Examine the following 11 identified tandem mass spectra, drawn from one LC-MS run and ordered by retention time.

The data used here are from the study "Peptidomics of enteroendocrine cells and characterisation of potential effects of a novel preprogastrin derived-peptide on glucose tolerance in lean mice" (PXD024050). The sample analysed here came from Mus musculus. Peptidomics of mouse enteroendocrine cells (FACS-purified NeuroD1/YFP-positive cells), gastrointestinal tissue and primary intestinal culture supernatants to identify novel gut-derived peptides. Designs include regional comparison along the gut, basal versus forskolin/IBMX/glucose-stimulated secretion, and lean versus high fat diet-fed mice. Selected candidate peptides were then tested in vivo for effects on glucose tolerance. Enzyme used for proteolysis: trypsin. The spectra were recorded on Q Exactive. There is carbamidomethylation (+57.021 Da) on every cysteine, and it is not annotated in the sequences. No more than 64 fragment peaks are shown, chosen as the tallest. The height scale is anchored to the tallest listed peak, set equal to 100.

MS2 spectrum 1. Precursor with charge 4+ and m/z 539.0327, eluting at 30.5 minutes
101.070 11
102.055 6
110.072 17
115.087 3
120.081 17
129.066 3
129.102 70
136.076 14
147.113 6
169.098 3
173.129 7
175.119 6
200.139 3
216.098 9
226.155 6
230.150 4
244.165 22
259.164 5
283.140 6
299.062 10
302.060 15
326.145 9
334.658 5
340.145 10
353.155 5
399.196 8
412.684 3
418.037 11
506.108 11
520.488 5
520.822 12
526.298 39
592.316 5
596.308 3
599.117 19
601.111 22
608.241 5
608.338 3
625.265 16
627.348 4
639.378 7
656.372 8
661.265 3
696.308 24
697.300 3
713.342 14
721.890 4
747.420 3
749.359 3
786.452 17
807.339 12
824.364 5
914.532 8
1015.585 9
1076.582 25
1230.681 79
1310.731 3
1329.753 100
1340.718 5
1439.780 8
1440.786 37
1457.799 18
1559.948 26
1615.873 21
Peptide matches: {"SQHTGNAQVSQTKFLPNAPK": "almost certain"}
Mods: none | Theoretical neutral mass: 2152.1025 Da | Protein's organism: Mus musculus
Peak assignments: y1 147.113, y2 244.165, y5 526.298, y6 639.378, y7 786.452, y8 914.532, y9 1015.585, y11 1230.681, y12 1329.753, y13 1457.799, b2 216.098, b3 353.155, b6 625.265, b7 696.308, b8 824.364, b8 2+ 412.684, y1-H2O 129.102, y2-H2O 226.155, y12-H2O 2+ 656.372, y13-H2O 1439.780, y13-NH3 1440.786, b6-NH3 608.241, b7-NH3 2+ 340.145, b8-NH3 807.339, b14-NH3 2+ 749.359, AP internal 169.098, TK internal 230.150, PNA internal 283.140, immonium Q 101.070, immonium H 110.072, immonium F 120.081

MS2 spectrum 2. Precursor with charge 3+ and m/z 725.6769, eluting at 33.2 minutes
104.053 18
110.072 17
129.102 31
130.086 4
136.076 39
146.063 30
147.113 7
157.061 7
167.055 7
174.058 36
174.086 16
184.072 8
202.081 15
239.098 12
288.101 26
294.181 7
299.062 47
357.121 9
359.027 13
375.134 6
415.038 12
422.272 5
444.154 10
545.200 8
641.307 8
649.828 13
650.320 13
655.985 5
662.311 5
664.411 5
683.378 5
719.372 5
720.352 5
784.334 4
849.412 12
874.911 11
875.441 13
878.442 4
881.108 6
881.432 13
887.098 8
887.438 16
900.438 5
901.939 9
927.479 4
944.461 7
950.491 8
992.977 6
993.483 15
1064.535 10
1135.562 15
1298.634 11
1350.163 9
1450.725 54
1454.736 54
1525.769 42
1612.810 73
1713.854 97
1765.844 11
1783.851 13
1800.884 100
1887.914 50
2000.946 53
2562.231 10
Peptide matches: {"(ac)-MNSSTSAGVYANGNDNKKFK": "almost certain"}
Mods: acetylation on the N-terminus | Theoretical neutral mass: 2174.0062 Da | Protein's organism: Mus musculus
Peak assignments: y1 147.113, y2 294.181, y3 422.272, y5 664.411, y8 950.491, y9 1064.535, y11 1298.634, y11 2+ 649.828, y13 1454.736, y14 1525.769, y15 1612.810, y16 1713.854, y17 1800.884, y18 1887.914, y18 2+ 944.461, b1 174.058, b2 288.101, b3 375.134, y1-H2O 129.102, y1-NH3 130.086, y11-NH3 2+ 641.307, y17-NH3 1783.851, y19-NH3 2+ 992.977, b3-H2O 357.121, b4-H2O 444.154, b5-H2O 545.200, a1 146.063, NS-CO internal 174.086, NS-H2O internal 184.072, NS internal 202.081, immonium M 104.053, immonium Y 136.076

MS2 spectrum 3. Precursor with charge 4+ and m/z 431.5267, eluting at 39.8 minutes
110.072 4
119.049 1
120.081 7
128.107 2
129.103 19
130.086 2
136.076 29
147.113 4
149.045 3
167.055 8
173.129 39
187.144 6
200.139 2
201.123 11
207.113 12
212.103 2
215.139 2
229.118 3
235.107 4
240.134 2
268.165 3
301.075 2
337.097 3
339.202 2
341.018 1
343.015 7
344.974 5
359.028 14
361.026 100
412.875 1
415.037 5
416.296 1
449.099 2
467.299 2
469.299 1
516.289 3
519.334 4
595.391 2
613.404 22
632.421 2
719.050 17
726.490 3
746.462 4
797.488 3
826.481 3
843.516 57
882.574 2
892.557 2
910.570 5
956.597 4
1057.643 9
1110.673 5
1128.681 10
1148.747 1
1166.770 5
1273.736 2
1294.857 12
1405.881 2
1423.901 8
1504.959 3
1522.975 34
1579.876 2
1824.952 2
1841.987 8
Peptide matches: {"SIVEKIQAKLPGIAKK": "highly likely"}
Mods: none | Theoretical neutral mass: 1722.0767 Da | Protein's organism: Mus musculus
Peak assignments: y1 147.113, y6 613.404, y7 726.490, y11 1166.770, y12 1294.857, y13 1423.901, y14 1522.975, b2 201.123, y1-H2O 129.103, y1-NH3 130.086, y13-H2O 1405.881, y14-H2O 1504.959, a2 173.129, LPG internal 268.165, PGIA internal 339.202, PGIAK internal 467.299

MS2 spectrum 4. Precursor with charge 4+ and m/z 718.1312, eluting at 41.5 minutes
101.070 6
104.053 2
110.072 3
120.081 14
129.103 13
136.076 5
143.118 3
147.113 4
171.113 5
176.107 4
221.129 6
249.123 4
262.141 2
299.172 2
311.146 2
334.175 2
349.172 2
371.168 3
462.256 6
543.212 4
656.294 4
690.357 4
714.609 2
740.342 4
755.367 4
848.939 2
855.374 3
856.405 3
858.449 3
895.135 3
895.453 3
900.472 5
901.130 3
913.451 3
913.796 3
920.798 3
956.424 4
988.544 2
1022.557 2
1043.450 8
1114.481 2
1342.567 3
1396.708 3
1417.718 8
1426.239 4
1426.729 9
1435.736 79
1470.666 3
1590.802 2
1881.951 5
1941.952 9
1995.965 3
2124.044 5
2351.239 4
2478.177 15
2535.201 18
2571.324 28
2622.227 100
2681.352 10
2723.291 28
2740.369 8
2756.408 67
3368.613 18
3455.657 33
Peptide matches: {"IGQGYLIKDGKLIKNNASTDYDLSDK": "almost certain"}
Mods: none | Theoretical neutral mass: 2868.4869 Da | Protein's organism: Mus musculus
Peak assignments: y1 147.113, y2 262.141, y3 349.172, y4 462.256, y6 740.342, y7 855.374, y8 956.424, y9 1043.450, y10 1114.481, y12 1342.567, y13 1470.666, y17 1881.951, y21 2351.239, y23 2571.324, y24 3+ 900.472, y25 2756.408, b2 171.113, b3 299.172, b9 988.544, y1-H2O 129.103, y24-H2O 2681.352, a2 143.118, GYL internal 334.175, immonium Q 101.070, immonium Y 136.076

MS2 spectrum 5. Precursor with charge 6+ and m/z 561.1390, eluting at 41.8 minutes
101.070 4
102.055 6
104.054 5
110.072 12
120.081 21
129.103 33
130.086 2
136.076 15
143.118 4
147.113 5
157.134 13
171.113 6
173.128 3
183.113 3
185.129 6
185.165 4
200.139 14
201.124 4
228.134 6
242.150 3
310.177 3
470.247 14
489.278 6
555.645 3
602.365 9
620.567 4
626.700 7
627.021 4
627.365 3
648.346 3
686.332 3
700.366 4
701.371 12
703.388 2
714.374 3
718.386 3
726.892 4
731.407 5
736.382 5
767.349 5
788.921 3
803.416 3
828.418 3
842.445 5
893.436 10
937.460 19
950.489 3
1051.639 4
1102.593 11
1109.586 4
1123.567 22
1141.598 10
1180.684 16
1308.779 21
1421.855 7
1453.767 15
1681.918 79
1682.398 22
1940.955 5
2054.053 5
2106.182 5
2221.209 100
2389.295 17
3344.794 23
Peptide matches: {"RLNRPLTLSEKIVYGHLDDPANQEIERGK": "highly likely"}
Mods: none | Theoretical neutral mass: 3360.7902 Da | Protein's organism: Mus musculus
Peak assignments: y1 147.113, y4 489.278, y5 602.365, y6 731.407, y10 1141.598, y12 2+ 686.332, y17 1940.955, y18 2054.053, b9 1051.639, b10 1180.684, b11 1308.779, b12 1421.855, b16 3+ 626.700, b18 2106.182, b19 2221.209, b21 2389.295, y1-H2O 129.103, y1-NH3 130.086, y6-NH3 714.374, y7-NH3 842.445, b19-NH3 2+ 1102.593, LS-CO internal 173.128, LS-H2O internal 183.113, LN-CO internal 200.139, LS internal 201.124, LN internal 228.134, immonium Q 101.070, immonium E 102.055, immonium H 110.072, immonium Y 136.076

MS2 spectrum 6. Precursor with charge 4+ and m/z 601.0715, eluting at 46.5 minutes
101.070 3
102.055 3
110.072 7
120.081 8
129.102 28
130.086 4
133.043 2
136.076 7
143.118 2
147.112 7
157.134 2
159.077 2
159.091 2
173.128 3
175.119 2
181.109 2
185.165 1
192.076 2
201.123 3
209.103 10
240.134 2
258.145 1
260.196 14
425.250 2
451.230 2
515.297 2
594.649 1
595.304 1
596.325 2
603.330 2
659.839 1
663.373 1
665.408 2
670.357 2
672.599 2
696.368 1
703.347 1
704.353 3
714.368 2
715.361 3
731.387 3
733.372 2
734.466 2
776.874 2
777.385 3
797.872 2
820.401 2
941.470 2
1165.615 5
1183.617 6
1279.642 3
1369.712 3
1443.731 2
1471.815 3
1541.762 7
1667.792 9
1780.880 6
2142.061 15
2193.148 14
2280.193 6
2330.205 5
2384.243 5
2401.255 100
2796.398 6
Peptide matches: {"AHGKKVLDSFCEGLKQLDDLK": "almost certain"}
Mods: only the fixed ones | Theoretical neutral mass: 2400.2471 Da | Protein's organism: Bos taurus
Peak assignments: y1 147.112, y2 260.196, y5 603.330, y6 731.387, y9 2+ 515.297, y11 2+ 659.839, y12 2+ 733.372, y13 2+ 776.874, y14 1667.792, y15 1780.880, y19 2193.148, y20 2330.205, y20 2+ 1165.615, b2 209.103, b7 734.466, b8 2+ 425.250, b19 2142.061, y1-H2O 129.102, y1-NH3 130.086, y6-NH3 714.368, a2 181.109, parent 2401.255, immonium Q 101.070, immonium E 102.055, immonium H 110.072, immonium F 120.081, immonium C(cam) 133.043

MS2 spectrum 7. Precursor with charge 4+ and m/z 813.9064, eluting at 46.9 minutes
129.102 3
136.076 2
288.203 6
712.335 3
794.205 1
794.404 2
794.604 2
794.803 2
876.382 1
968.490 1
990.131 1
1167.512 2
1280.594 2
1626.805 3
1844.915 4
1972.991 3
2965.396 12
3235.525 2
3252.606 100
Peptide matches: {"SRAEAETMYQIKYEELQTLAGKHGDDLR": "highly likely"}
Mods: none | Theoretical neutral mass: 3251.5881 Da | Protein's organism: Mus musculus
Peak assignments: y2 288.203, y6 712.335, y9 968.490, y16 1844.915, y17 1972.991, b8 876.382, b10 1167.512, b11 1280.594, b26 2965.396, parent 2+ 1626.805, parent 3252.606, immonium Y 136.076

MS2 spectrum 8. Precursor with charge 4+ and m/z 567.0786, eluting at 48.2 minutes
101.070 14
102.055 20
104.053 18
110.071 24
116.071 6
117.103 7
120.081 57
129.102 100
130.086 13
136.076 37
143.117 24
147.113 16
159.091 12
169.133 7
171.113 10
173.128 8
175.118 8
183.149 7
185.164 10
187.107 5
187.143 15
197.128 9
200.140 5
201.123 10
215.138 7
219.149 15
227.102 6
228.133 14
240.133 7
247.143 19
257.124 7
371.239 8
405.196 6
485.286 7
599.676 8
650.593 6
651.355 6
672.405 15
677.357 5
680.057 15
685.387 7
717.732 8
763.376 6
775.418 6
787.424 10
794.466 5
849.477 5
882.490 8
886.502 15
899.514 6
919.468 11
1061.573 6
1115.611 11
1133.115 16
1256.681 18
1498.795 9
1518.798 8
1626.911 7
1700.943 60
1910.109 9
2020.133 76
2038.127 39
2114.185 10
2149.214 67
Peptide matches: {"VQQLVAKELGQIGTRLTPADK": "highly likely"}
Mods: none | Theoretical neutral mass: 2264.2852 Da | Protein's organism: Mus musculus
Peak assignments: y1 147.113, y12 1256.681, y13 2+ 685.387, y14 1498.795, y15 1626.911, y16 2+ 849.477, y17 3+ 599.676, y18 1910.109, y19 2038.127, y19 3+ 680.057, b2 228.133, y1-H2O 129.102, y1-NH3 130.086, y19-H2O 2020.133, y20-NH3 2149.214, a2 200.140, TRL internal 371.239, immonium Q 101.070, immonium E 102.055

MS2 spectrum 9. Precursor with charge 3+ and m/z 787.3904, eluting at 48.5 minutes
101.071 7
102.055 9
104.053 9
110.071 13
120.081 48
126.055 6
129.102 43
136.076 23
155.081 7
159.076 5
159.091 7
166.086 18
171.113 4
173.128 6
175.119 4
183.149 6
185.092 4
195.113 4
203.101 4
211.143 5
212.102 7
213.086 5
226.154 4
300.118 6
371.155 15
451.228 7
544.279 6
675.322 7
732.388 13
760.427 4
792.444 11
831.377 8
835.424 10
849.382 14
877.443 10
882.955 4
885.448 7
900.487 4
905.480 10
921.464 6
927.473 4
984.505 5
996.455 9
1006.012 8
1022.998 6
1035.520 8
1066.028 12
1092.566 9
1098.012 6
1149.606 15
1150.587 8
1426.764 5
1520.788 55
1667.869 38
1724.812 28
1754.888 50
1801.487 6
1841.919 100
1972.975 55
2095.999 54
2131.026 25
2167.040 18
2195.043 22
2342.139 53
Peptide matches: {"QTSAMSSFGGTGGGSVRIGSGGVFR": "highly likely"}
Mods: none | Theoretical neutral mass: 2359.1339 Da | Protein's organism: Mus musculus
Peak assignments: y1 175.119, y8 792.444, y16 2+ 732.388, y17 1520.788, y18 1667.869, y19 1754.888, y20 1841.919, y20 2+ 921.464, y21 1972.975, y23 2131.026, y23 2+ 1066.028, b2-H2O 212.102, b2-NH3 213.086, b3-NH3 300.118, b4-NH3 371.155, a1 101.071, SA internal 159.076, IG internal 171.113, immonium M 104.053, immonium F 120.081

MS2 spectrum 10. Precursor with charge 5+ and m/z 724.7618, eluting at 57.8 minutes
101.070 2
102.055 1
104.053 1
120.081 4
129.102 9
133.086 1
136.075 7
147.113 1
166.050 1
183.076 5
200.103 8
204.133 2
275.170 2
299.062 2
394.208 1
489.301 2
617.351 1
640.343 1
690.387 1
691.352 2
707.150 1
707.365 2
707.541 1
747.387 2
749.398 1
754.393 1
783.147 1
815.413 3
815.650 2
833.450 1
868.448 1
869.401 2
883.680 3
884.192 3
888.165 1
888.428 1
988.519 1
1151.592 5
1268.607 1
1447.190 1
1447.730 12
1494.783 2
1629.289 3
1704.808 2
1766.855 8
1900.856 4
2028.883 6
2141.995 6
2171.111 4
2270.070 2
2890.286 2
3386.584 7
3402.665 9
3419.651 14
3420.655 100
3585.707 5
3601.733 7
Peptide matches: {"AQYEDIANRSRAEAETMYQIKYEELQTLAGK": "highly likely"}
Mods: none | Theoretical neutral mass: 3618.7624 Da | Protein's organism: Mus musculus
Peak assignments: y1 147.113, y2 204.133, y3 275.170, y5 489.301, y6 617.351, y9 988.519, y10 1151.592, y11 2+ 640.343, y28 2+ 1629.289, y29 3420.655, b2 200.103, b15 1704.808, b24 2890.286, y1-H2O 129.102, y14-H2O 2+ 833.450, y29-H2O 3402.665, b2-NH3 183.076, immonium Q 101.070, immonium E 102.055, immonium M 104.053, immonium Y 136.075

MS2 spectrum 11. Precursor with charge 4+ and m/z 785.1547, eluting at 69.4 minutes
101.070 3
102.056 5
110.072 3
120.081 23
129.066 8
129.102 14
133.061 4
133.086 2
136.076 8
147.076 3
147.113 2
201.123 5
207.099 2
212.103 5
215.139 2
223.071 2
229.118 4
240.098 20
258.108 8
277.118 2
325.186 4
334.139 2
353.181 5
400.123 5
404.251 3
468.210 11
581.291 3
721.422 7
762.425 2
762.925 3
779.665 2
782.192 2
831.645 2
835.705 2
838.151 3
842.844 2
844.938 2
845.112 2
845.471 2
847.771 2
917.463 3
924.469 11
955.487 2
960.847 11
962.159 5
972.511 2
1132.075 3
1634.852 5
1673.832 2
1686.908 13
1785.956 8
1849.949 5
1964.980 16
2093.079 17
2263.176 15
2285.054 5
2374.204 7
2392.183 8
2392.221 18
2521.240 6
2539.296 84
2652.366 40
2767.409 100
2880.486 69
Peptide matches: {"EQIDIFEGIKDSQAQRMAENLGFLGSLK": "highly likely"}
Mods: none | Theoretical neutral mass: 3136.5863 Da | Protein's organism: Mus musculus
Peak assignments: y1 147.113, y4 404.251, y7 721.422, y15 1634.852, y17 1849.949, y18 1964.980, y19 2093.079, y21 2263.176, y22 2392.221, y23 2539.296, y24 2652.366, y25 2767.409, y26 2880.486, y26 3+ 960.847, b2 258.108, y1-H2O 129.102, y22-H2O 2374.204, b2-H2O 240.098, b3-H2O 353.181, b4-H2O 468.210, b5-H2O 581.291, a1 102.056, SL internal 201.123, ID internal 229.118, FE internal 277.118, FEG internal 334.139, immonium Q 101.070, immonium F 120.081